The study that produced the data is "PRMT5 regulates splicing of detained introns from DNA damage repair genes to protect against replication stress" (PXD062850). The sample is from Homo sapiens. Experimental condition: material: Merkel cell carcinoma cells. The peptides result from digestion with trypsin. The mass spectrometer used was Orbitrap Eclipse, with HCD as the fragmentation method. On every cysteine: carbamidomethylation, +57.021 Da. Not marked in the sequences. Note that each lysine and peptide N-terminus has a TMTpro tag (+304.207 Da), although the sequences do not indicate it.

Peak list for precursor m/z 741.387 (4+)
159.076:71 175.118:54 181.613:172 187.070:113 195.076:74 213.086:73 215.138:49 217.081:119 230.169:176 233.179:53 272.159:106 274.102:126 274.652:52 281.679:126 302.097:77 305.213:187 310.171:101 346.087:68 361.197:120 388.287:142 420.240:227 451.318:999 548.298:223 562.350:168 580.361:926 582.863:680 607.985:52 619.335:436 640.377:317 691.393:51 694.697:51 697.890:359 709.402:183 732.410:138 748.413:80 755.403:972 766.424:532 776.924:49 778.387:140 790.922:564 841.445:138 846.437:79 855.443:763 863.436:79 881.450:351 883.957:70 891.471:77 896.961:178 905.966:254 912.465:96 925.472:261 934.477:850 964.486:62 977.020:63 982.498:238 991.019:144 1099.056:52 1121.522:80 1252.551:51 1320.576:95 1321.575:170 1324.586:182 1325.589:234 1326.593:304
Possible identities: {"DQALKDDDAETGLTDGEEK": 0.99}
Chemical formula: C106[13C]21H207N25[15N]6O48
Share of listed intensity explained: 80%
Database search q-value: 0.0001
Protein: Synaptotagmin-1 (SYT1, P21579)
Assignments:
159.076 71 internal-TG
175.118 54 ?
181.613 172 ?
187.070 113 internal-DA
195.076 74 ?
213.086 73 ?
215.138 49 internal-LT
217.081 119 internal-TD
230.169 176 ?
233.179 53 ?
272.159 106 internal-TGL
274.102 126 internal-TDG
274.652 52 ?
281.679 126 y2-H2O^2
302.097 77 internal-DDA
305.213 187 tag ion
310.171 101 ?
346.087 68 internal-DDD
361.197 120 ?
388.287 142 ?
420.240 227 b1
451.318 999 y1
548.298 223 b2
562.350 168 y2-H2O
580.361 926 y2
582.863 680 b5^2
607.985 52 ?
619.335 436 b3
640.377 317 b6^2
691.393 51 y3-H2O
694.697 51 ?
697.890 359 b7^2
709.402 183 y3
732.410 138 ?
748.413 80 y4-H2O
755.403 972 b8^2
766.424 532 y4
776.924 49 ?
778.387 140 internal-KDDD
790.922 564 b9^2
841.445 138 ?
846.437 79 b10-H2O^2
855.443 763 b10^2
863.436 79 y5-H2O
881.450 351 y5
883.957 70 ?
891.471 77 ?
896.961 178 b11-H2O^2
905.966 254 b11^2
912.465 96 ?
925.472 261 b12-H2O^2
934.477 850 b12^2
964.486 62 y6-H2O
977.020 63 ?
982.498 238 y6
991.019 144 b13^2
1099.056 52 b15^2
1121.522 80 ?
1252.551 51 ?
1320.576 95 ?
1321.575 170 ?
1324.586 182 ?
1325.589 234 ?
1326.593 304 ?